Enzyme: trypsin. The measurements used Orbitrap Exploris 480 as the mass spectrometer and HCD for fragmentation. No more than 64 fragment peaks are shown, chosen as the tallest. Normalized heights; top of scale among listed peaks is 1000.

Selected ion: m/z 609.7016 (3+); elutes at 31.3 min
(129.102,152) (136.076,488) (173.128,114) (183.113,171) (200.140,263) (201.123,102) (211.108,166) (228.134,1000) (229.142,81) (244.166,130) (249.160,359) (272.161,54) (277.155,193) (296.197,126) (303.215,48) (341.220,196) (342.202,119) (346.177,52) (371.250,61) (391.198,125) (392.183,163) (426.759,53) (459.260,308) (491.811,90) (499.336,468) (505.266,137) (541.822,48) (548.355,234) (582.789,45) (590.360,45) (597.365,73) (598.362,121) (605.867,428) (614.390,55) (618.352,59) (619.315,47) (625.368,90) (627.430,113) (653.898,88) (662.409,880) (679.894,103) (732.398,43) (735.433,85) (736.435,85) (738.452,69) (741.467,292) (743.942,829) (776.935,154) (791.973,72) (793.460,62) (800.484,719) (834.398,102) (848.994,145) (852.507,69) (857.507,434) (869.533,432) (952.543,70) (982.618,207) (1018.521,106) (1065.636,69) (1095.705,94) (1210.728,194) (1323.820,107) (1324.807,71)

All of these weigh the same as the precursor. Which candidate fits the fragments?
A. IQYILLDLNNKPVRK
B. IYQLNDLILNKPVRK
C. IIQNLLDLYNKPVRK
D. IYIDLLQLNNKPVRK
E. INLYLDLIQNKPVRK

Option E.

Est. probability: 99%
Fragment assignments: y1-H2O (129.102); immonium Y (136.076); a2 (200.140); b2-NH3 (211.108); b2 (228.134); internal LY-CO (249.160); internal LY (277.155); y2 (303.215); b3 (341.220); internal LDL (342.202); internal NLY (391.198); internal YLD (392.183); y7-NH3 2+ (426.759); y8 2+ (491.811); y4 (499.336); internal LYLD (505.266); y9 2+ (548.355); y10 2+ (605.867); y5 (627.430); y11-NH3 2+ (653.898); y11 2+ (662.409); b6 (732.398); y12-NH3 2+ (735.433); y6 (741.467); y12 2+ (743.942); y13-NH3 2+ (791.973); y13 2+ (800.484); y14-NH3 2+ (848.994); y7-NH3 (852.507); y14 2+ (857.507); y7 (869.533); y8 (982.618); y9 (1095.705); y10 (1210.728); y11 (1323.820)